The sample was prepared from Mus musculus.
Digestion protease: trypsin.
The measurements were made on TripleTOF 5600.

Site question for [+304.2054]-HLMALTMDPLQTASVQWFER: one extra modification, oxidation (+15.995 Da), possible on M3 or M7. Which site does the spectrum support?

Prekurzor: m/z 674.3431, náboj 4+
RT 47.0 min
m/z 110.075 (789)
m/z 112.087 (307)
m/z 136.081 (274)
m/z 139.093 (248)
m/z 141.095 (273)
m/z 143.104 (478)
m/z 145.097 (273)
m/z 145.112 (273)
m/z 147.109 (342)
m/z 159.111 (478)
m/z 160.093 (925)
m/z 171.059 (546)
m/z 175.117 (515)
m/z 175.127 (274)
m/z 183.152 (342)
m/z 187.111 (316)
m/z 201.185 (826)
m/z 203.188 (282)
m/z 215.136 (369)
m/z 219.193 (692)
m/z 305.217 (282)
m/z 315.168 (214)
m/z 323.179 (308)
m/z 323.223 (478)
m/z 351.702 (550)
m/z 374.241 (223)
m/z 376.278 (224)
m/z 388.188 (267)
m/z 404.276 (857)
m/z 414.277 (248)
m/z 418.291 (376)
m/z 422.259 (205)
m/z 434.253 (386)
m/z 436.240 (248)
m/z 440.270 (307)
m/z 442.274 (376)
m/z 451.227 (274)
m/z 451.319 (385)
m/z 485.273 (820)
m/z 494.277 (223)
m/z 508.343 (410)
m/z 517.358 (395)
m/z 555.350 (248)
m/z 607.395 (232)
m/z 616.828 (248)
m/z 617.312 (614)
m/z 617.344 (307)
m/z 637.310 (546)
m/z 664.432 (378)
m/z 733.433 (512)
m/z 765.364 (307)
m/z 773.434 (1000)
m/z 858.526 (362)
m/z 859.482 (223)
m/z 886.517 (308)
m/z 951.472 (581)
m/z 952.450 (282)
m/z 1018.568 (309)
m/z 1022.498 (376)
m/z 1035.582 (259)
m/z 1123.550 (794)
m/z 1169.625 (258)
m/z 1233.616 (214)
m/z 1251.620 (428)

Assigned site M3: [+304.2054]-HLM[+15.9949]ALTMDPLQTASVQWFER. Looking at b3++ at 351.702, b4+ at 773.434 and b5+ at 886.517, the match is with M3, not with M7.

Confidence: 99%
Peak assignments: 175.117 (y1+), 451.227 (y3+), 637.310 (y4+), 765.364 (y5+), 951.472 (y7+), 1022.498 (y8+), 1123.550 (y9+), 1251.620 (y10+), 442.274 (b1+), 555.350 (b2+), 351.702 (b3++), 773.434 (b4+), 886.517 (b5+), 494.277 (b6++), 1233.616 (b8+), 617.312 (b8++), 485.273 (b6-H2O++), 1169.625 (b8-CH4SO+), 414.277 (a1+), 112.087 (imm R-NH3)